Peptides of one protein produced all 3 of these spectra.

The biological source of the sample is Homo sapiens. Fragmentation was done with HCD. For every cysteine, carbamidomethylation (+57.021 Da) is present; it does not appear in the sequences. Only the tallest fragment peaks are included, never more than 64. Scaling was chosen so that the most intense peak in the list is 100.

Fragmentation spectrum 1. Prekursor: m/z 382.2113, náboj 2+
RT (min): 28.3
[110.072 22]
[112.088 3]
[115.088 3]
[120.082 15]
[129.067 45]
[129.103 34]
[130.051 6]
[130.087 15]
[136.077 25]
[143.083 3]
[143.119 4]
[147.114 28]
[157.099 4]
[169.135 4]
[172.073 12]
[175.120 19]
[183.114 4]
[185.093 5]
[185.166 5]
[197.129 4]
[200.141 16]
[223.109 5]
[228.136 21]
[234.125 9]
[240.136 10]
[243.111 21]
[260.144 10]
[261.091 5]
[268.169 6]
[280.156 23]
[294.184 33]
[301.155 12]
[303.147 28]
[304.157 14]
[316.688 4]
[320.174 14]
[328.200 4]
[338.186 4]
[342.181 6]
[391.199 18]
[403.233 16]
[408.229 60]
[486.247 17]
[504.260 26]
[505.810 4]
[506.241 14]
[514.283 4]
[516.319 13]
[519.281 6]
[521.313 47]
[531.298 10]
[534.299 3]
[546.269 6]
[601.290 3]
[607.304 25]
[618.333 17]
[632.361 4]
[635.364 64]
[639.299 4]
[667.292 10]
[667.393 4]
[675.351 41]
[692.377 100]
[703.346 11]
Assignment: AGNINFK [very strong]
Peak assignments: 147.114: y(1)+; 294.184: y(2)+; 408.229: y(3)+; 521.313: y(4)+; 692.377: y(6)+; 129.067: b(2)+; 243.111: b(3)+; 129.103: y(1)-H2O+; 130.087: y(1)-NH3+; 391.199: y(3)-NH3+; 618.333: y(5)-NH3+; 675.351: y(6)-NH3+; 338.186: b(4)-H2O+; 172.073: internal GN; 200.141: internal NI-CO; 228.136: internal NI; 342.181: internal NIN; 120.082: imm. F

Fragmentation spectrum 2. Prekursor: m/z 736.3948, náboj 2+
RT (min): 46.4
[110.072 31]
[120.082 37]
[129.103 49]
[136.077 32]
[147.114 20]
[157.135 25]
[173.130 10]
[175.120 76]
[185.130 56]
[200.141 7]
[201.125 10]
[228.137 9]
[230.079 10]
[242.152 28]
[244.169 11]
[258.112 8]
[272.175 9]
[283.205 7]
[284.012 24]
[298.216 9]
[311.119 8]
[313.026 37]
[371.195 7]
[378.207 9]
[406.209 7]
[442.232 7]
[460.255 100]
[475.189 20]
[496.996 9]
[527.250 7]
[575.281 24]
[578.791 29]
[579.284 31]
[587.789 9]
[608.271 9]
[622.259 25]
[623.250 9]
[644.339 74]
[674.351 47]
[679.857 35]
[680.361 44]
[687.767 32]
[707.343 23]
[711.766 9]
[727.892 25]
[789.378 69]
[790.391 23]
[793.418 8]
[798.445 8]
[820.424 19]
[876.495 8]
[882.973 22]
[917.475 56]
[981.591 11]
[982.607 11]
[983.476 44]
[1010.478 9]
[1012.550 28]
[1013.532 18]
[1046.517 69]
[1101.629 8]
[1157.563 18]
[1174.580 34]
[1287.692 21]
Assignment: IALQEKDVDGLDR [very strong]
Peak assignments: 175.120: y(1)+; 460.255: y(4)+; 575.281: y(5)+; 674.351: y(6)+; 789.378: y(7)+; 917.475: y(8)+; 1046.517: y(9)+; 1174.580: y(10)+; 587.789: y(10)++; 644.339: y(11)++; 679.857: y(12)++; 185.130: b(2)+; 298.216: b(3)+; 798.445: b(7)+; 1012.550: b(9)+; 1157.563: y(10)-NH3+; 578.791: y(10)-H2O++; 579.284: y(10)-NH3++; 157.135: a(2)+; 727.892: precursor-NH3++; 242.152: internal LQ; 258.112: internal QE; 371.195: internal LQE; 442.232: internal ALQE; 680.361: y(12)++ 13C

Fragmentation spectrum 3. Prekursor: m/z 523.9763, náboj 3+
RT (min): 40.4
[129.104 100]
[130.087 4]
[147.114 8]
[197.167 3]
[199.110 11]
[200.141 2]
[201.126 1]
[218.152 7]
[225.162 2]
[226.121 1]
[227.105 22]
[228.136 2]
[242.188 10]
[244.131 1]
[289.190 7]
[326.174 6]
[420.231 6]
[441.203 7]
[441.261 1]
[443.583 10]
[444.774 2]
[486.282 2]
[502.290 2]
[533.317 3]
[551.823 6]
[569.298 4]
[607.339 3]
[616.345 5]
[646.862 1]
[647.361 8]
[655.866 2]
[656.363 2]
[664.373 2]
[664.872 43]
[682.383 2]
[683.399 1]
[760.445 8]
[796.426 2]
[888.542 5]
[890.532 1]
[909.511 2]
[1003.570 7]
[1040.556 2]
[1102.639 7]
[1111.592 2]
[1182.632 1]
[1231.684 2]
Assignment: LKPEVDKLNIMAAK [very strong]
Peak assignments: 147.114: y(1)+; 218.152: y(2)+; 289.190: y(3)+; 420.231: y(4)+; 533.317: y(5)+; 647.361: y(6)+; 760.445: y(7)+; 888.542: y(8)+; 444.774: y(8)++; 1003.570: y(9)+; 502.290: y(9)++; 1102.639: y(10)+; 551.823: y(10)++; 1231.684: y(11)+; 616.345: y(11)++; 664.872: y(12)++; 443.583: y(12)+++; 486.282: y(13)+++; 242.188: b(2)+; 682.383: b(6)+; 129.104: y(1)-H2O+; 130.087: y(1)-NH3+; 200.141: y(2)-H2O+; 201.126: y(2)-NH3+; 607.339: y(11)-H2O++; 655.866: y(12)-H2O++; 656.363: y(12)-NH3++; 225.162: b(2)-NH3+; 664.373: b(6)-H2O+; 199.110: internal PE-CO; 227.105: internal PE; 228.136: internal LN; 244.131: internal DK; 326.174: internal PEV; 441.203: internal PEVD; 569.298: internal PEVDK

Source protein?
Catenin alpha-1 (CTNNA1, P35221).

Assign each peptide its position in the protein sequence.
AGNINFK (6-12), LKPEVDKLNIMAAK (180-193), IALQEKDVDGLDR (528-540).

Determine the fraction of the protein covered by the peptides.
The protein has 906 residues and they cover 34 of them (4%).